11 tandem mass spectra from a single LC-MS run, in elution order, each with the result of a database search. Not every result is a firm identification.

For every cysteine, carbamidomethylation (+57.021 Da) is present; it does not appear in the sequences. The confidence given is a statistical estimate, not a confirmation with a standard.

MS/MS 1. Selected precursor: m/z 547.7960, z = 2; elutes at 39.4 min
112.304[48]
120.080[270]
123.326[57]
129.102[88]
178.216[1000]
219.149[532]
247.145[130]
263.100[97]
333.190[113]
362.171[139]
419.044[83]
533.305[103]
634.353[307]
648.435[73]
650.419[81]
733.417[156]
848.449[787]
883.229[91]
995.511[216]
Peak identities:
533.305 → y4
634.353 → y5
733.417 → y6
848.449 → y7
995.511 → y8
247.145 → b2
362.171 → b3
129.102 → y1-H2O
219.149 → a2
120.080 → immonium F
Match: VFDVTK[+114.0429]GSK - 95%

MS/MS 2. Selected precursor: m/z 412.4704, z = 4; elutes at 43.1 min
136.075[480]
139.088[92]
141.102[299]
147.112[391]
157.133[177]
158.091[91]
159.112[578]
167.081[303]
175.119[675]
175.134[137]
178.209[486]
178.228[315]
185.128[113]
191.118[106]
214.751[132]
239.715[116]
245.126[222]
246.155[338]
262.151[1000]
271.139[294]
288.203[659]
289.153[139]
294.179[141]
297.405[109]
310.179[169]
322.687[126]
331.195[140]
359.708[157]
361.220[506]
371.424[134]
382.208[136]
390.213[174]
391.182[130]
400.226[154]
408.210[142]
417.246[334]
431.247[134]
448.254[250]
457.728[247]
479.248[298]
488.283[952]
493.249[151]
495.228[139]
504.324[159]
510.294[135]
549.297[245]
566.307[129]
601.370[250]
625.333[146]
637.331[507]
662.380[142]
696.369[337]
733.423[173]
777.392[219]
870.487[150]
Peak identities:
175.119 → y1
262.151 → y2
361.220 → y3
448.254 → y4
549.297 → y5
662.380 → y6
733.423 → y7
870.487 → y8
390.213 → b2
777.392 → b6
457.728 → b7++
493.249 → b8++
158.091 → y1-NH3
245.126 → y2-NH3
322.687 → y6-H2O++
408.210 → precursor-NH3++++
Match: FK[+114.0429]TSAQHALTSVSR - 99%

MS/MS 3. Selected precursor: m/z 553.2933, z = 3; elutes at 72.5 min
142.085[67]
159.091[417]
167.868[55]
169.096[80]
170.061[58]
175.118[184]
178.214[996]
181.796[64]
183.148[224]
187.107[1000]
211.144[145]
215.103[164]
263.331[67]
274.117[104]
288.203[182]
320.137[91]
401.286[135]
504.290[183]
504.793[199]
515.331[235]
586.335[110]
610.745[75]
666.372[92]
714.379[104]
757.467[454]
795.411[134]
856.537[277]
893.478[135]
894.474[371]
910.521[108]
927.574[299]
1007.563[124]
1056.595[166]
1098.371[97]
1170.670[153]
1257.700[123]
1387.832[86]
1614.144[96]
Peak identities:
175.118 → y1
288.203 → y2
401.286 → y3
515.331 → y4
757.467 → y5
856.537 → y6
927.574 → y7
1257.700 → y10
215.103 → b2
187.107 → a2
274.117 → WS internal
159.091 → immonium W
Match: DVWSNEAVK[+114.0429]NIIR - 99%

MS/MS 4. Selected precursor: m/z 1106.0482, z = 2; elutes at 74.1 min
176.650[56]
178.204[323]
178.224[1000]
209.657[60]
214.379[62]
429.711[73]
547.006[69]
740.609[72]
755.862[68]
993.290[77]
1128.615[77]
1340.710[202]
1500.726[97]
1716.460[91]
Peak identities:
1128.615 → y9
1340.710 → y11
1500.726 → y12
Match: GQSPLDLCPDPNLCK[+114.0429]ALAK - 55%; none of these - 45%

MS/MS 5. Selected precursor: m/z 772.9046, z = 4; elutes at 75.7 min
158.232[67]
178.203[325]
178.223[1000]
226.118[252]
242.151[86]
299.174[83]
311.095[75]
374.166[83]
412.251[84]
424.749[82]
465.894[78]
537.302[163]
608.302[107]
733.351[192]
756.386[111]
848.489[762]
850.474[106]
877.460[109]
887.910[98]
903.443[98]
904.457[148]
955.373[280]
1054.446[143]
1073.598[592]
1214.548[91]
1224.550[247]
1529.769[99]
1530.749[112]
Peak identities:
848.489 → y8
424.749 → y8++
1073.598 → y10
537.302 → y10++
374.166 → b4
756.386 → b8
Match: GTQSLPTASASK[+114.0429]FPSSGPVTPQPTALTFAK - 60%; none of these - 40%

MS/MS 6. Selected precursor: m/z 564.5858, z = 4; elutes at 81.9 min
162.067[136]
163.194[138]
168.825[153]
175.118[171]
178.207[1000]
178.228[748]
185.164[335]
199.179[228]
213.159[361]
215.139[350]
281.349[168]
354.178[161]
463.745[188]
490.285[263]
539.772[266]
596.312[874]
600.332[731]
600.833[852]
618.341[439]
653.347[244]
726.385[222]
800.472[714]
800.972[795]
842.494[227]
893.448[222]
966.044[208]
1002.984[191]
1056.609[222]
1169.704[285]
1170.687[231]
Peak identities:
175.118 → y1
1056.609 → y8
1169.704 → y9
800.472 → y13++
213.159 → b2
185.164 → a2
800.972 → y13++ isotope
Match: VLLQTTPPHVIGQLDK[+114.0429]LIR - 90%

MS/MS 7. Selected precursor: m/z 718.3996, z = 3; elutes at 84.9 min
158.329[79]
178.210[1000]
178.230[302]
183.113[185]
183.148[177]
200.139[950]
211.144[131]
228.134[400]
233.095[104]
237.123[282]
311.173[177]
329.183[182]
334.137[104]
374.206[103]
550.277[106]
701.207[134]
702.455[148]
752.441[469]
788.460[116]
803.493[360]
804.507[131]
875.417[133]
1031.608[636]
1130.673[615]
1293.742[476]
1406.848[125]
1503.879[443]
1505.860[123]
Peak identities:
702.455 → y5
803.493 → y6
1031.608 → y8
1130.673 → y9
1293.742 → y10
1406.848 → y11
1503.879 → y12
752.441 → y12++
228.134 → b2
329.183 → b3
311.173 → b3-H2O
200.139 → a2
183.148 → PL-CO internal
211.144 → PL internal
374.206 → PLY internal
Match: NLTYSAPLYVDITK[+114.0429]TVIK - 98%

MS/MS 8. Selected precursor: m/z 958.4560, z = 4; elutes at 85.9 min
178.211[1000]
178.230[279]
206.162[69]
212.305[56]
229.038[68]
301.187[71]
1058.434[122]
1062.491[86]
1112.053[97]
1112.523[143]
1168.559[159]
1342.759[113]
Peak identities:
301.187 → y3
1168.559 → y20++
1058.434 → b9
Match: GHETYSYYGPLNLLTFNVGYHNEHHDFPNIPGK - 60%; none of these - 40%

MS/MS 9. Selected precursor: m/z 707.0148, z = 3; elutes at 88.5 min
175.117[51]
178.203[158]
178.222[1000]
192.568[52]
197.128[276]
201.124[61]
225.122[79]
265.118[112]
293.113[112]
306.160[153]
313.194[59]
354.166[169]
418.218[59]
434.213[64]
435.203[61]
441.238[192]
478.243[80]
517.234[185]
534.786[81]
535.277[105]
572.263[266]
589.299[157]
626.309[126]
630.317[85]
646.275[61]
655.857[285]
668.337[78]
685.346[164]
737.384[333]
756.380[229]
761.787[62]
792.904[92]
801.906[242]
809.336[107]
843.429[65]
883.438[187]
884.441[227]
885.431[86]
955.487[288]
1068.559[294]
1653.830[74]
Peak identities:
175.117 → y1
306.160 → y2
435.203 → y3
572.263 → y4
685.346 → y5
756.380 → y6
884.441 → y7
955.487 → y8
478.243 → y8++
1068.559 → y9
534.786 → y9++
655.857 → y10++
737.384 → y11++
801.906 → y12++
883.438 → y13++
589.299 → y13+++
225.122 → b2
354.166 → b3
517.234 → b4
646.275 → b5
809.336 → b6
434.213 → y7-NH3++
792.904 → y12-H2O++
197.128 → a2
265.118 → EY-CO internal
293.113 → EY internal
Match: [-17.0265]-QIEYEYK[+114.0429]LAQALHEMR - 99%

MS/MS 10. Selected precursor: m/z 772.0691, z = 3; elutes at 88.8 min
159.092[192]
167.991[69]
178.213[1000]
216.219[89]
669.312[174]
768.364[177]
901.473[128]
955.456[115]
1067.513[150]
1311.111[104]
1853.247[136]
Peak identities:
669.312 → y5
768.364 → y6
1067.513 → y9
901.473 → b7-NH3
159.092 → immonium W
Match: LTWLYQLSK[+114.0429]GELVTNCFK - 60%; none of these - 40%

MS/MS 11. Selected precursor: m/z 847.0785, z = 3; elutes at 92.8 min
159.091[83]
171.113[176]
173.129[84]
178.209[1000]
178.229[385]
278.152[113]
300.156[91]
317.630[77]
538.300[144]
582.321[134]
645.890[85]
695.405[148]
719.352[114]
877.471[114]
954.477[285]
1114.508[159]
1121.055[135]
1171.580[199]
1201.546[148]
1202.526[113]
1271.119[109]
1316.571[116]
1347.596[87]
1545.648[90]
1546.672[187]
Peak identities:
278.152 → y2
538.300 → y4
954.477 → y8
1114.508 → y9
1201.546 → y10
1316.571 → y11
1545.648 → y14
171.113 → b2
300.156 → b3
582.321 → PEK[+114.0429]I internal
695.405 → PEK[+114.0429]II internal
Match: GLEPEK[+114.0429]IIGATDSCGDLMFLMK - 90%

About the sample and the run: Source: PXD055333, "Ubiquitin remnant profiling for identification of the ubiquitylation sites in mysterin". The analysed material came from Homo sapiens. Recorded for this sample: strain: HEK293T; material: cells; genotype: mysterin RING finger and ATPase mutant (H4014N/K2426A/K2775A) overexpression; extract: K-ε-GG ubiquitin remnant peptide enrichment. The sample was digested using trypsin. These are HCD spectra acquired on Orbitrap Fusion Lumos.